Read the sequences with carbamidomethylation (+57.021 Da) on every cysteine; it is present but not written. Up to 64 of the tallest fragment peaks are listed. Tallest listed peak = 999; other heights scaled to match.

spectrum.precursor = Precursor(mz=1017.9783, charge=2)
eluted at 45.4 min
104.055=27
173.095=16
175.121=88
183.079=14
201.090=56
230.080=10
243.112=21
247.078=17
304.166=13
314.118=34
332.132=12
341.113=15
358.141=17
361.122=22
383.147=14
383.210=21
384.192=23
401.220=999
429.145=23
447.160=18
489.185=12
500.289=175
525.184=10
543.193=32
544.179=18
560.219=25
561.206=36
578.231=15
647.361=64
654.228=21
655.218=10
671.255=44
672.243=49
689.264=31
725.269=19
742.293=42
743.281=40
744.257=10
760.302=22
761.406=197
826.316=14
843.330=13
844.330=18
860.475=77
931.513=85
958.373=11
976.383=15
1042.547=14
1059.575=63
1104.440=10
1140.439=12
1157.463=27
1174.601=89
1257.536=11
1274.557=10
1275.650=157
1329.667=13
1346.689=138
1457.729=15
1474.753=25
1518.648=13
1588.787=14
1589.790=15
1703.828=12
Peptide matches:
1. EAMDNQATDQAVNFVPER, 99%
PTMs: none | Precursor error: +15.1 ppm | Explained intensity: 94% | Species: Carnobacterium divergens | Order not fixed by the main ion series: E1-A2
Peak labels: {"y1": 175.121, "y2": 304.166, "y3": 401.220, "y4": 500.289, "y5": 647.361, "y6": 761.406, "y7": 860.475, "y8": 931.513, "y9": 1059.575, "y10": 1174.601, "y11": 1275.650, "y12": 1346.689, "y13": 1474.753, "y14": 1588.787, "y15": 1703.828, "b2": 201.090, "b3": 332.132, "b4": 447.160, "b5": 561.206, "b6": 689.264, "b7": 760.302, "b9": 976.383, "b10": 1104.440, "b12": 1274.557, "y3-H2O": 383.210, "y3-NH3": 384.192, "y9-NH3": 1042.547, "y12-NH3": 1329.667, "y13-NH3": 1457.729, "b2-H2O": 183.079, "b3-H2O": 314.118, "b4-H2O": 429.145, "b5-H2O": 543.193, "b5-NH3": 544.179, "b6-H2O": 671.255, "b6-NH3": 672.243, "b7-H2O": 742.293, "b7-NH3": 743.281, "b8-NH3": 844.330, "b9-H2O": 958.373, "b11-H2O": 1157.463, "b14-NH3": 1518.648, "a2": 173.095, "DN internal": 230.080, "NQ internal": 243.112, "MD internal": 247.078, "DNQ internal": 358.141, "MDN internal": 361.122, "MDNQ internal": 489.185, "imm. M": 104.055, "y14 isotope": 1589.790}

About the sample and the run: Recorded for this sample: material: bacterial cells; medium: meat simulation medium; time: exponential growth phase. Digest: trypsin. MS/MS on Q Exactive HF-X, fragmentation by HCD.